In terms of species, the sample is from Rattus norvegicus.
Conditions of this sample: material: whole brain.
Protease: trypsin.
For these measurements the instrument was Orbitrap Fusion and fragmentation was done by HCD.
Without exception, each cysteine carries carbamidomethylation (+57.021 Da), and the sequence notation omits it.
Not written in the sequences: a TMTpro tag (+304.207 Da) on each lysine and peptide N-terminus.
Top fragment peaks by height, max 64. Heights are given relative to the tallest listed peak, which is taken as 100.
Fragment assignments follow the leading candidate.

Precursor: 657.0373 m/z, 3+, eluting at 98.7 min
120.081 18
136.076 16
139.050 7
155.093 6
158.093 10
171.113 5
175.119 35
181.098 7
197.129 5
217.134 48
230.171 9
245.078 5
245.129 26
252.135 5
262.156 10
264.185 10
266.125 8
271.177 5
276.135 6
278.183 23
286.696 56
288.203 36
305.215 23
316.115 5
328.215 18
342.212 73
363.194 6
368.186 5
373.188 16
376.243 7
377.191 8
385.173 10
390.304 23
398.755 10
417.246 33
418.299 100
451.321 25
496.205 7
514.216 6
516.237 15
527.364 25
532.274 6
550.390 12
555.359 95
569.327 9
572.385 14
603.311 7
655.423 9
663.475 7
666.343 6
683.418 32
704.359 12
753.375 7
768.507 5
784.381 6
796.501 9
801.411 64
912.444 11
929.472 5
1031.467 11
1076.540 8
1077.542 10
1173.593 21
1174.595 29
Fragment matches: 175.119 (y1), 288.203 (y2), 417.246 (y3), 532.274 (y4), 603.311 (y5), 704.359 (y6), 801.411 (y7), 929.472 (y8), 1076.540 (y9), 1173.593 (y10), 418.299 (b1), 555.359 (b2), 278.183 (b2^2+), 683.418 (b3), 342.212 (b3^2+), 796.501 (b4), 398.755 (b4^2+), 158.093 (y1-17), 271.177 (y2-17), 784.381 (y7-17), 912.444 (y8-17), 390.304 (a1), 527.364 (a2), 655.423 (a3), 768.507 (a4), 217.134 (PF-28 internal), 245.078 (DE internal), 245.129 (PF internal), 266.125 (HQ internal), 276.135 (FQ internal), 316.115 (ADE internal), 373.188 (PFQ internal), 385.173 (PTAD internal), 514.216 (PTADE internal), 120.081 (immonium F), 305.215 (intact tag), 1077.542 (y9 isotope), 1174.595 (y10 isotope)
Potential peptides:
- LHQLPFQPTADELR: secure, 99%
Modified residues: only the fixed ones
Elemental formula: C83[13C]7H142N22[15N]2O25
Monoisotopic mass: 1968.0754 Da
Share of listed intensity explained: 75%
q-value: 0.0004
Protein match: non-specific serine/threonine protein kinase (Mast3, A0A8I6A5R8)
Position in protein: 144-157
Species: Rattus norvegicus
Residues the ladder does not order: none